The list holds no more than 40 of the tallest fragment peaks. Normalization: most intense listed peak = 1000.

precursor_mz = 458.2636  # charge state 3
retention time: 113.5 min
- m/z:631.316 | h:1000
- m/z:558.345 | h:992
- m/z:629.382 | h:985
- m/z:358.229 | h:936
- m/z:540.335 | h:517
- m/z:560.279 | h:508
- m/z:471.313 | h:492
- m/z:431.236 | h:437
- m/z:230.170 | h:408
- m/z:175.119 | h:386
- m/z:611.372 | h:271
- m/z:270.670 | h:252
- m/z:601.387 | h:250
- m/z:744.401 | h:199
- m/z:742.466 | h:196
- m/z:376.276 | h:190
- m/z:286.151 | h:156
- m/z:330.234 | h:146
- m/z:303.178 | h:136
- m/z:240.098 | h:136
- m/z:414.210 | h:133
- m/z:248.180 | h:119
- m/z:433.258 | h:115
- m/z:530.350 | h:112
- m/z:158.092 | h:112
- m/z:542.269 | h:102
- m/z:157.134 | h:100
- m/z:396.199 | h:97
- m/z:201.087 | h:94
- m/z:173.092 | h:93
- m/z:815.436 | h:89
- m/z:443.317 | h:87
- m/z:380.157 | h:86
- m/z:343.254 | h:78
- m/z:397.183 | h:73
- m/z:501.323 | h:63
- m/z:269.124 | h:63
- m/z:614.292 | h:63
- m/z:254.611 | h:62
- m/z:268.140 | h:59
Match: [TMT6plex]-QLSALAEQQR - 99%
PTMs: a TMT 6/10/11-plex tag on the N-terminus
Theoretical neutral mass: 1371.7673 Da
Backbone bonds with an ion: 9 of 9
Precursor neutral mass: 1371.769 Da
Assigned peaks:
y1 +R: 175.119
y2 +Q: 303.178
y3 +Q: 431.236
y4 +E: 560.279
y5 +A: 631.316
y6 +L: 744.401
y7 +A: 815.436
b1 +[TMT6plex]-Q: 358.229
b2 +L: 471.313
b3 +S: 558.345
b4 +A: 629.382
b5 +L: 742.466
y1-NH3: 158.092
y2-NH3: 286.151
y3-NH3: 414.210
y4-H2O: 542.269
y5-NH3: 614.292
b3-H2O: 540.335
b4-H2O: 611.372
a1: 330.234
a2: 443.317
a3: 530.350
a4: 601.387
internal AE-CO: 173.092
internal AE: 201.087
tag ion: 230.170

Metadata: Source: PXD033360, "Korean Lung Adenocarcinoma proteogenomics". Derived from Homo sapiens. Sample details: material: lung tissue; clinical group: never-smoker lung adenocarcinoma without EGFR or ALK alteration; extract: tryptic peptides, high-pH reversed-phase fraction, global proteome; fraction: 16. Proteins were digested with trypsin. Precursors were fragmented using HCD; instrument: Q Exactive.